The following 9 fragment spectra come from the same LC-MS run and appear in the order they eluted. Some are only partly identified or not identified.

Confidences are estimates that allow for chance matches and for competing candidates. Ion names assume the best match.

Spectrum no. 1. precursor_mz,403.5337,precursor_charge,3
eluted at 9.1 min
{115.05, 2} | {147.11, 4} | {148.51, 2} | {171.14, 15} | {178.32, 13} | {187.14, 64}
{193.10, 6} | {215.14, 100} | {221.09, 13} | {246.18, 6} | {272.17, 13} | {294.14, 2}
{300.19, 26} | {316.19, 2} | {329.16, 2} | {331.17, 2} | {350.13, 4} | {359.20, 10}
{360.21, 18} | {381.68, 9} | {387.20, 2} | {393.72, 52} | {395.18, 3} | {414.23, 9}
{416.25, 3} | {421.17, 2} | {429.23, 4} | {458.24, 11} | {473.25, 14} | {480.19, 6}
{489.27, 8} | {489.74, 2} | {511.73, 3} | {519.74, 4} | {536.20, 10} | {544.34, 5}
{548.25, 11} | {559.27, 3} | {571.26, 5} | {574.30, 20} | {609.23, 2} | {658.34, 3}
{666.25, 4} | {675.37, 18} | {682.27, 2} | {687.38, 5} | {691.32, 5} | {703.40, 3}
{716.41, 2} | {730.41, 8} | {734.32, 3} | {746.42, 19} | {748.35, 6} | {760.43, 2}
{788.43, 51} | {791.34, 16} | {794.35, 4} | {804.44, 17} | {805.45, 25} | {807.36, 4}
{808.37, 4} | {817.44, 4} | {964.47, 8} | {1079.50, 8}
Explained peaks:
y1 147.11
c4 416.25
z4 480.19
z9^2 511.73
y9^2 519.74
c5 544.34
y10^2 548.25
z5 609.23
z6 666.25
y6 682.27
c7 730.41
z7 794.35
c8 817.44
c9 964.47
c10 1079.50
Top candidate: IGDIKGESM(+15.99)DK (confidence 0.90)
Modifications: oxidation on M9
Formula: C49H85N13O20S
Share of listed intensity explained: 11%
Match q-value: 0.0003
Order not fixed by the main ion series: D3-I4
Looks chimeric with: TITNEVK [z=2] - b2 215.14, y2 246.18, b3 316.19, y4 489.27, b5 559.27, b6 658.34, y6 703.40

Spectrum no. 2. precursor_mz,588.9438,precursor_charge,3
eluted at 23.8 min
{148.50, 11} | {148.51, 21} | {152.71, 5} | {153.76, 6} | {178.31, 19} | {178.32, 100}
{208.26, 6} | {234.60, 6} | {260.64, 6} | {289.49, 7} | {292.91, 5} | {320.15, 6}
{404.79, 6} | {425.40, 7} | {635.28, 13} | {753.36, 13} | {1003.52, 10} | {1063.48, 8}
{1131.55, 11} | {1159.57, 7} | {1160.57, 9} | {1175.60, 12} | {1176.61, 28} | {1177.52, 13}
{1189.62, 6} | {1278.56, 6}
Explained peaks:
c6 635.28
z13^2 753.36
z9+H 1003.52
c10 1063.48
z10 1131.55
c11 1177.52
c12 1278.56
Top candidate: GGENPYEGNKNTLTDR (confidence 0.90)
Modifications: none
Formula: C72H113N23O29
Share of listed intensity explained: 21%
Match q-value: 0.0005
Order not fixed by the main ion series: G1-E3, N4-Y6, E7-K10, L13-R16

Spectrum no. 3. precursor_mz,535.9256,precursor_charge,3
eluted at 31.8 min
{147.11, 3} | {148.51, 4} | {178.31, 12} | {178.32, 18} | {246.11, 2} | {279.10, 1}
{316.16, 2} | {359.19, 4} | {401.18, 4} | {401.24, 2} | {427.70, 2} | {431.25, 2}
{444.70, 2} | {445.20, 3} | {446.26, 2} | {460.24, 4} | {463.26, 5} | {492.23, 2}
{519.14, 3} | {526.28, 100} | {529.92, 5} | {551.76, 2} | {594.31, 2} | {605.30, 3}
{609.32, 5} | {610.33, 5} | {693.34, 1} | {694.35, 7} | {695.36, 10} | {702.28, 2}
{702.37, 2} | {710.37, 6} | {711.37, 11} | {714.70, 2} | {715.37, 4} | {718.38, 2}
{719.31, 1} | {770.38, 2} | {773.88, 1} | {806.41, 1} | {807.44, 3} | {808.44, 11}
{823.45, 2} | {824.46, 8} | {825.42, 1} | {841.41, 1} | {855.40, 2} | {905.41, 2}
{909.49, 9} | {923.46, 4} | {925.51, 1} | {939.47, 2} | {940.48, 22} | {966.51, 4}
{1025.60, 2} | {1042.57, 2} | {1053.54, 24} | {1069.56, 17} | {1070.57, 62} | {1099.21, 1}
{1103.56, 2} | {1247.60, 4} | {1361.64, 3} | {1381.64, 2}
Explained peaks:
b7^2 401.18
b8^2 444.70
b9-H2O^2 492.23
precursor-H2O^3 529.92
b10^2 551.76
y5 605.30
b6 702.28
z6 702.37
y6 718.38
c6 719.31
c8 905.41
z10 1103.56
c11 1247.60
c12 1361.64
z12 1381.64
Top candidate: HADYTNVSLTQNSR (confidence 0.90)
Modifications: none
Formula: C66H104N22O25
Share of listed intensity explained: 9%
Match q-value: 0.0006
Order not fixed by the main ion series: H1-A2, D3-Y4, T5-N6, S13-R14
Looks chimeric with: SGTLTYEAVK [z=2] - y1 147.11, b3 246.11, b4 359.19, y4 446.26, b5 460.24, y5 609.32, y6 710.37, y7 823.45

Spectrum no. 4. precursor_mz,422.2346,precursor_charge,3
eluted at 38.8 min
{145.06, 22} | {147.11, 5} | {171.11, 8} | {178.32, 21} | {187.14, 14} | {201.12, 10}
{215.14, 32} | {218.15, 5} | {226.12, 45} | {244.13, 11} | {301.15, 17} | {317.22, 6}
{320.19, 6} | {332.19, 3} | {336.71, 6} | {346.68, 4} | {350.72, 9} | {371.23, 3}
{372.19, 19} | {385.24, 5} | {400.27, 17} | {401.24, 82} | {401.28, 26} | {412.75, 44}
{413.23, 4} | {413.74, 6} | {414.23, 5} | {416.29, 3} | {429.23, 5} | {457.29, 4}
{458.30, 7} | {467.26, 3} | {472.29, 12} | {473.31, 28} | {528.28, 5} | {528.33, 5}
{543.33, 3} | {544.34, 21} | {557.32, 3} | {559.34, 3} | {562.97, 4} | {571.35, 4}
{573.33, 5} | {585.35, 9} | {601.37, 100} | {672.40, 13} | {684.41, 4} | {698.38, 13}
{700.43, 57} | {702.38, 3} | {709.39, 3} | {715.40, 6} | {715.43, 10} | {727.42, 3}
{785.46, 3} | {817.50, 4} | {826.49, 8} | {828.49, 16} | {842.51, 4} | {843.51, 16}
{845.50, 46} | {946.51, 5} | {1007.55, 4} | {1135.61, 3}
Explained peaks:
y1 147.11
c3 320.19
y3 332.19
b6^2 346.68
c4 467.26
z6 557.32
y6 573.33
y7 702.38
c6 709.39
z9 946.51
c10 1007.55
c11 1135.61
Top candidate: KSSFLEGAIGQK (confidence 0.45) / KSSFLEGALGQK (confidence 0.45)
The I/L forms fit the peaks equally well.

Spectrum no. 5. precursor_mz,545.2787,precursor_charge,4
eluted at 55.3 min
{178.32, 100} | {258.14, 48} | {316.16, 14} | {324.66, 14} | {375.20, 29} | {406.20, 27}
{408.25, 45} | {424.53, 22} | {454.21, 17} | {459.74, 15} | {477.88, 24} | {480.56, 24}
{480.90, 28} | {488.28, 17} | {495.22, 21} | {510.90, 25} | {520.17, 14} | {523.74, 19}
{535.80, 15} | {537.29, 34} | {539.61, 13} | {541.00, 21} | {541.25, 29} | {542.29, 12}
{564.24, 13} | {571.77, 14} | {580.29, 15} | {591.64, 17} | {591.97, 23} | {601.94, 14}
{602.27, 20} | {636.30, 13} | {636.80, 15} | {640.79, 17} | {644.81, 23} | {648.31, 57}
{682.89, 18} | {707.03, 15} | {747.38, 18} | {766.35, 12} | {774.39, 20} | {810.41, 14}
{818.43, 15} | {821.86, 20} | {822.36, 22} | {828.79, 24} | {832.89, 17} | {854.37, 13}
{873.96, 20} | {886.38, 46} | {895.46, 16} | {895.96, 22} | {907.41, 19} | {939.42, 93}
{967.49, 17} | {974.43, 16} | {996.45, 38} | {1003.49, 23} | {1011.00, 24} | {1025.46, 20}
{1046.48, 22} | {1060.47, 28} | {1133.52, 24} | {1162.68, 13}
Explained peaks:
y7^2 316.16
y4 406.20
y11^2 495.22
b18^3 591.64
b18^3 13C 591.97
b15^2 774.39
z18^2 832.89
c18^2 895.46
c18^2 13C 895.96
c20^2 967.49
z21^2 1003.49
c21^2 1011.00
Top candidate: RDIIVVIDAGHGGEDPGASGSR (confidence 0.90)
Modifications: none
Formula: C90H148N30O33
Share of listed intensity explained: 16%
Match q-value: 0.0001
Order not fixed by the main ion series: D2-I4, V5-H11, G12-D15, P16-A18, S19-G20

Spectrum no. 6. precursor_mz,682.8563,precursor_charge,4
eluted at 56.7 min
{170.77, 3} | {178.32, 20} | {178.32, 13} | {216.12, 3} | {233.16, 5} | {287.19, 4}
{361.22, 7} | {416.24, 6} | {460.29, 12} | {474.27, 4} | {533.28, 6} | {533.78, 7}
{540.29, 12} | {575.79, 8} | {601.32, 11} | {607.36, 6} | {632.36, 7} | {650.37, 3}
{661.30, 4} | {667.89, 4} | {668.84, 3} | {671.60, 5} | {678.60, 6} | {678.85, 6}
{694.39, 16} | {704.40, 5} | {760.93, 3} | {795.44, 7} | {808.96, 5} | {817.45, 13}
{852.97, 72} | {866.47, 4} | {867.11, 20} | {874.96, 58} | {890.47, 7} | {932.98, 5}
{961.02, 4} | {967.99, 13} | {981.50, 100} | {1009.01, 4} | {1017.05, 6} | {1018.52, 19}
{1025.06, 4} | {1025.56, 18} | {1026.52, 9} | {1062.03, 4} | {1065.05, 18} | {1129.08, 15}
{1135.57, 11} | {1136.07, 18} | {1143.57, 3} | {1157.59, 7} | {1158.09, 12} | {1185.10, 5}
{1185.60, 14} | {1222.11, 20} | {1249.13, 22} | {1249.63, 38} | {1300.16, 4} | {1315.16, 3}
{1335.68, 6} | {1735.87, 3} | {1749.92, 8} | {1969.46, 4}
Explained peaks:
c2 233.16
z2 287.19
c3 361.22
z3 416.24
c4 460.29
z4+H 474.27
z5 601.32
c5 607.36
z11^2 632.36
b12^2 661.30
z12^2 667.89
precursor-NH3^4 678.60
precursor-NH3^4 13C 678.85
c6 694.39
y13^2 704.40
c7 795.44
z15^2 817.45
c8 866.47
c24^3 867.11
z16^2 874.96
z18^2 967.99
c9 981.50
z19^2 1018.52
y19^2 1026.52
z20^2 1062.03
c20^2 1065.05
c21^2 1129.08
z21^2 1135.57
z21^2 13C 1136.07
y21^2 1143.57
c22^2 1157.59
c22^2 13C 1158.09
z22^2 1185.10
c23^2 1222.11
z23^2 1249.13
z23^2 13C 1249.63
c24^2 1300.16
z16+H 1749.92
Top candidate: KSQVFSTADDNQGAVTIHVLQGERK (confidence 0.99)
Modifications: none
Formula: C116H190N36O40
Share of listed intensity explained: 69%
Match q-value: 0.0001
Order not fixed by the main ion series: K1-S2, N11-Q12, V15-L20

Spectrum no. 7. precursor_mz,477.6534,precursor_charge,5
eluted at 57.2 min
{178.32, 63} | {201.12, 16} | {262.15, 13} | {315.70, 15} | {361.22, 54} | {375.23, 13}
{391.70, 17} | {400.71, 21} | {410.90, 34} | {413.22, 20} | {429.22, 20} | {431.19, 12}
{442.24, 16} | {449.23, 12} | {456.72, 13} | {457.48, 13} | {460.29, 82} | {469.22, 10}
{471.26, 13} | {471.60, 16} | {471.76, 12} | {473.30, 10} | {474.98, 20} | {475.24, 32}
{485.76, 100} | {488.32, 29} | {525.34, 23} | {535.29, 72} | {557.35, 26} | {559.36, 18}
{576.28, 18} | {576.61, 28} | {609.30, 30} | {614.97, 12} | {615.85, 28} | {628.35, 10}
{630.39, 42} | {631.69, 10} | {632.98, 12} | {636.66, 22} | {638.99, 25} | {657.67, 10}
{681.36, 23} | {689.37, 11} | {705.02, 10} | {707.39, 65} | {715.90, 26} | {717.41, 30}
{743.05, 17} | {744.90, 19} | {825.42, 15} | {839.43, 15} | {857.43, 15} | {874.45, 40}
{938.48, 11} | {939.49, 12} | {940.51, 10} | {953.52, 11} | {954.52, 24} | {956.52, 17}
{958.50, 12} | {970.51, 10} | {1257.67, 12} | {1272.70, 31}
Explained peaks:
y3 375.23
c8^2 449.23
y4 488.32
y5 559.36
b16^3 576.28
b16^3 13C 576.61
b17^3 609.30
c17^3 614.97
b18^3 632.98
y18^3 638.99
z20^3 705.02
c21^3 743.05
z14^2 744.90
y11-NH3 1272.70
Top candidate: VRVDGHTDASGKEPYNVALSLR (confidence 0.90)
Modifications: none
Formula: C102H166N32O34
Share of listed intensity explained: 18%
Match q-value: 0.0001
Order not fixed by the main ion series: V1-R2, V3-D4, G5-D8, A9-N16, S20-L21

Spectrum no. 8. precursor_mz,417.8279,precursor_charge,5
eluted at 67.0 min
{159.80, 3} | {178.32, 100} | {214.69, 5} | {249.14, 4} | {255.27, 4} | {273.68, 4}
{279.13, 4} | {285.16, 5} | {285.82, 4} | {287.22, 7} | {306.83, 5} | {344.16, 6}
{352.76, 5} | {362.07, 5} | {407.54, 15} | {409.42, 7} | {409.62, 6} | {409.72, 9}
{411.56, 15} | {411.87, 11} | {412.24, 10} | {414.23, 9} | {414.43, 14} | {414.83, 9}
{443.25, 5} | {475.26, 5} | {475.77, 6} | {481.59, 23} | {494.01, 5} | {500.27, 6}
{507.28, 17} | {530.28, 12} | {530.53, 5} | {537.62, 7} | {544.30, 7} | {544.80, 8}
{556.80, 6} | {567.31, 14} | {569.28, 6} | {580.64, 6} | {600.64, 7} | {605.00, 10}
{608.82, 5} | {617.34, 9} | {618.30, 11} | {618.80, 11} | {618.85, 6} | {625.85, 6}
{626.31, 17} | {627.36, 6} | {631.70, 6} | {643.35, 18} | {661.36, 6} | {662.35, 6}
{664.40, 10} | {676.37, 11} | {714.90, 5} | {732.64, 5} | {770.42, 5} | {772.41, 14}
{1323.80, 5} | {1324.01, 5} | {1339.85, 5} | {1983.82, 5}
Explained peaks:
c2 287.22
precursor-H2O^5 414.23
precursor-NH3^5 414.43
y11^3 443.25
y12^3 481.59
z8^2 500.27
b4 530.28
c9^2 544.30
c9^2 13C 544.80
y9^2 556.80
c14^3 567.31
z15^3 600.64
c15^3 605.00
c10^2 608.82
c12^2 714.90
z13^2 770.42
c13^2 772.41
Top candidate: IRMEIDSKPEVLDRLDR (confidence 0.99)
Modifications: none
Formula: C88H153N27O29S
Share of listed intensity explained: 26%
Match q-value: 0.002
Order not fixed by the main ion series: I1-R2, M3-E4, S7-K8, V11-L12, D16-R17

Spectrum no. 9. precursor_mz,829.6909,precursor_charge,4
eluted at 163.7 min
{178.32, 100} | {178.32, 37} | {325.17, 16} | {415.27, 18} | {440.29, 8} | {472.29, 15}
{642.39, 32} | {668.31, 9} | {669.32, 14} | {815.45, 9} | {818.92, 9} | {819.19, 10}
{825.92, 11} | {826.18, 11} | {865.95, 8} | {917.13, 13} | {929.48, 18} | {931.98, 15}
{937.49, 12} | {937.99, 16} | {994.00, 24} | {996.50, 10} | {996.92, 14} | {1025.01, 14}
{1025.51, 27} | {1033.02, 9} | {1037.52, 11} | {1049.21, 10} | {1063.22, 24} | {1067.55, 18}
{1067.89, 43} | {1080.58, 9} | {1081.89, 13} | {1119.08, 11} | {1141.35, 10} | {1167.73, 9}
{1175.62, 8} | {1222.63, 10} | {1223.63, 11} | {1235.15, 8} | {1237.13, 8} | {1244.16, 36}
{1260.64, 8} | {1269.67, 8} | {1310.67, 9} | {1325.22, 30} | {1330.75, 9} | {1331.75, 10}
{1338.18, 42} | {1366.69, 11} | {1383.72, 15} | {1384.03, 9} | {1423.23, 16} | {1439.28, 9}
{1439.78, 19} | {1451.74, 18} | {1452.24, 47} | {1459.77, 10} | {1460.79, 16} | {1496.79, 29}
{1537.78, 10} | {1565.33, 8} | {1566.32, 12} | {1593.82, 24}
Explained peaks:
z3 325.17
c4 415.27
c5 472.29
c7 642.39
z6 668.31
z6+H 669.32
z18^2 929.48
y18^2 937.49
b19-NH3^2 937.99
z19^2 994.00
y20^2 1037.52
y31^3 1049.21
z32^3 1067.55
z32^3 13C 1067.89
z10 1080.58
c23^2 1119.08
c24^2 1175.62
c27^2 1325.22
c14 1330.75
c14 13C 1331.75
z26^2 1338.18
z27^2 1366.69
z28^2 1423.23
c29^2 1439.28
c29^2 13C 1439.78
z29^2 1451.74
z29^2 13C 1452.24
c15 1459.77
c15 13C 1460.79
c30^2 1496.79
c31^2 1565.33
c32^2 1593.82
Top candidate: VAVQGLGNVGYALAEQLHAAGAELLVSDIDHGK (confidence 0.99)
Modifications: none
Formula: C146H235N41O47
Share of listed intensity explained: 54%
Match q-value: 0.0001
Order not fixed by the main ion series: V3-Q4, N8-L13, Q16-E23, L25-S27, D28-I29

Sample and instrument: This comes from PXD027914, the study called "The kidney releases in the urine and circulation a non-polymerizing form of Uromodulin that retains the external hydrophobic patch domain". Sample details: organism: Homo sapiens; method: Orbitrap Fusion Lumos, trypsin digest, EThcD. Proteolysis was carried out with trypsin. Fragmentation by EThcD.